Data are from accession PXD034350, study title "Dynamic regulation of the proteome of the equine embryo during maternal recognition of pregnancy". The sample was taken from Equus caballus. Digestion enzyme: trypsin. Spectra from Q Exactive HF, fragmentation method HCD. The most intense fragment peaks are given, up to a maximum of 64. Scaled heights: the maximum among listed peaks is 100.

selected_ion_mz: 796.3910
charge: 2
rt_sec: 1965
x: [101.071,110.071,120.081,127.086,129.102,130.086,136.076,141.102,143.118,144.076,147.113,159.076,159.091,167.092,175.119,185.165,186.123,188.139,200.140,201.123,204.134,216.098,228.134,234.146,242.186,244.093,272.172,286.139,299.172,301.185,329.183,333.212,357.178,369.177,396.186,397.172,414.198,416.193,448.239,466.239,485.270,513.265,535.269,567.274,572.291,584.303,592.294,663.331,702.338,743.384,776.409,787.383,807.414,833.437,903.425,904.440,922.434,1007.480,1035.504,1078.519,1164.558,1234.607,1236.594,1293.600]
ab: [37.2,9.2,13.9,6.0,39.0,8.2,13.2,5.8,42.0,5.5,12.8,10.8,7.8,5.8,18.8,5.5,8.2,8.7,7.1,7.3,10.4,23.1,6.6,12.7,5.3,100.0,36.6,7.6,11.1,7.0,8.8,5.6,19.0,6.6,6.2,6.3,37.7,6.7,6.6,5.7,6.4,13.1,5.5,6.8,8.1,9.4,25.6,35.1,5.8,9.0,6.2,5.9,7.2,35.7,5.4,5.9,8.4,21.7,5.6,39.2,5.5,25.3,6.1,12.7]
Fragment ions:
m/z 175.119: y1+ +R
m/z 466.239: y4+ +GFS
m/z 807.414: y7+ +QNV
m/z 922.434: y8+ +D
m/z 1035.504: y9+ +I
m/z 1164.558: y10+ +E
m/z 1293.600: y11+ +E
m/z 299.172: b2+ +[Carbamidomethyl]-IQ
m/z 448.239: y4-H2O+
m/z 904.440: y8-H2O+
m/z 702.338: y12-H2O++
m/z 143.118: a1+
m/z 787.383: precursor-H2O++
m/z 101.071: Imm-Q
m/z 120.081: Imm-F
Rank 1: [Carbamidomethyl]-IQEEIDQNVGFSR, probability 75%
Precursor neutral mass: 1590.767 Da